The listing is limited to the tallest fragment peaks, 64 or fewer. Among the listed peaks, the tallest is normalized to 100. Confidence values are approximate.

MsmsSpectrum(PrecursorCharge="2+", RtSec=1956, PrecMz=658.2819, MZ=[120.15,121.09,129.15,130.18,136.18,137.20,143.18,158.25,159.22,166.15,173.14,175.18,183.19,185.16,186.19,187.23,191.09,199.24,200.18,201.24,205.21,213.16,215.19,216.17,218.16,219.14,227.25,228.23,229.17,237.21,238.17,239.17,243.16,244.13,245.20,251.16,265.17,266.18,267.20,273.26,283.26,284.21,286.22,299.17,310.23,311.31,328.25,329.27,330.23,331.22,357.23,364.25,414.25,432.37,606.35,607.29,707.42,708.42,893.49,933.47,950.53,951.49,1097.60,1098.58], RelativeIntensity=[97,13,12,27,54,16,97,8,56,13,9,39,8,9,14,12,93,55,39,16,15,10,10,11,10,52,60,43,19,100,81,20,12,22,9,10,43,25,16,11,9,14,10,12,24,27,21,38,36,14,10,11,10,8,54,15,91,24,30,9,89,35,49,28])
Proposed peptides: {"SMFGWTGNMER": "99%"}
Modified residues: none | Calculated monoisotopic mass: 1314.5485 Da | Precursor mass error: +0.5 ppm | Explained intensity: 40% | Bond coverage: 6 of 10 | Order not shown by the fragments: S1-M2, G7-E10
Matched peaks:
m/z 120.15: imm. F
m/z 159.22: imm. W
m/z 175.18: y1
m/z 191.09: a2
m/z 219.14: b2
m/z 286.22: y2-H2O
m/z 606.35: y5
m/z 607.29: y5 M+1
m/z 707.42: y6
m/z 708.42: y6 M+1
m/z 893.49: y7
m/z 933.47: y8-NH3
m/z 950.53: y8
m/z 951.49: y8 M+1
m/z 1097.60: y9
m/z 1098.58: y9 M+1

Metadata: The sample was obtained from Apis mellifera. Sample conditions: material: hemocytes; extract: cell-surface tryptic shaving peptides. Protease used: trypsin. MS2 spectra: HCD, acquired on Orbitrap Exploris 240. Fragment masses are of low resolution, good to about 0.5 m/z.